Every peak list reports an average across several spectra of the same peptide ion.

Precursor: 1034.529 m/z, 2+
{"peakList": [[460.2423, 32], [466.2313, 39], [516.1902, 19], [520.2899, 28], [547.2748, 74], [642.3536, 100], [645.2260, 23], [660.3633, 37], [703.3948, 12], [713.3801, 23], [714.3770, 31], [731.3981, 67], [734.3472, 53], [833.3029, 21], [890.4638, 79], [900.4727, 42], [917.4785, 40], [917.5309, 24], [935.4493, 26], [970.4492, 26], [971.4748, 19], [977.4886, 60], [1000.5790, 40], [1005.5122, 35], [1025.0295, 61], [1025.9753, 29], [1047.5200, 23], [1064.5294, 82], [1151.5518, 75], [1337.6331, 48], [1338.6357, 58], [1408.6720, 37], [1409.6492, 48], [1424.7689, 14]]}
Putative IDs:
* VVNFSIAWSSSPDLVQYR - confident, 99%
PTMs: none; Calculated monoisotopic mass: 2067.0425 Da; Share of listed intensity explained: 65%; Cleavages seen: 10 of 17; Order not shown by the fragments: N3-F4, P12-V15, Q16-R18
Marked peaks: b6-H2O = 642.3536, y9 = 1064.5294, y7 = 890.4638, y10 = 1151.5518, b5 = 547.2748, b7 = 731.3981, y8 = 977.4886, y11 13C = 1338.6357, y11 = 1337.6331, b8 = 917.4785, y3 = 466.2313, b6 = 660.3633, y12 = 1408.6720, b4 = 460.2423, b7-NH3 = 714.3770, y16++ = 935.4493, b7-H2O = 713.3801, a7 = 703.3948

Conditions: The sample was taken from Zea mays. Ions fragmented via CID.